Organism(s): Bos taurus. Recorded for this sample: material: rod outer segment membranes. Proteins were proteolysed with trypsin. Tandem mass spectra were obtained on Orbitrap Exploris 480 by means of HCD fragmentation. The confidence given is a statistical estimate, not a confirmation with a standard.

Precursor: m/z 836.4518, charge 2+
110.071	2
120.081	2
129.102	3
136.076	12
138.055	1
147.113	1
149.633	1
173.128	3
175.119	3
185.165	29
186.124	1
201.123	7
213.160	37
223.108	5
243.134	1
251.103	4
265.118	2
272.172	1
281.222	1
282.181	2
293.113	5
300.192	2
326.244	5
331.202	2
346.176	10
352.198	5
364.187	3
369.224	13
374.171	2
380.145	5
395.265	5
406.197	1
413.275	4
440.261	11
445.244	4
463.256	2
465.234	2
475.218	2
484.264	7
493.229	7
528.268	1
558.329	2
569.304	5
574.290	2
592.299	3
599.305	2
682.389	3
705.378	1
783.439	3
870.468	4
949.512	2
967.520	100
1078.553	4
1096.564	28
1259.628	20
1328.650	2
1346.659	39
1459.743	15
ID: LVISYEPSTLEAPPR (confidence 99%)
PTMs: none | Bond coverage: 13 of 14 | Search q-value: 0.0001 | Protein's organism: Bos taurus | Precursor neutral mass: 1670.889 Da
Fragment annotation:
ion	m/z
y1	175.119
y2	272.172
y3	369.224
y4	440.261
y5	569.304
y6	682.389
y7	783.439
y8	870.468
y9	967.520
y9++	484.264
y10	1096.564
y11	1259.628
y12	1346.659
y13	1459.743
b2	213.160
b3	326.244
b4	413.275
b6	705.378
y3-NH3	352.198
y9-H2O	949.512
y10-H2O	1078.553
y12-H2O	1328.650
b4-H2O	395.265
b5-H2O	558.329
a2	185.165
int IS-CO	173.128
int IS	201.123
int SY-CO	223.108
int LE	243.134
int SY	251.103
int YE-CO	265.118
int VIS-H2O	282.181
int YE	293.113
int VIS	300.192
int ISY-H2O	346.176
int ISY	364.187
int SYE	380.145
int VISY	463.256
int ISYE	493.229
int PSTLE	528.268
int PSTLEA	599.305
Y immonium	136.076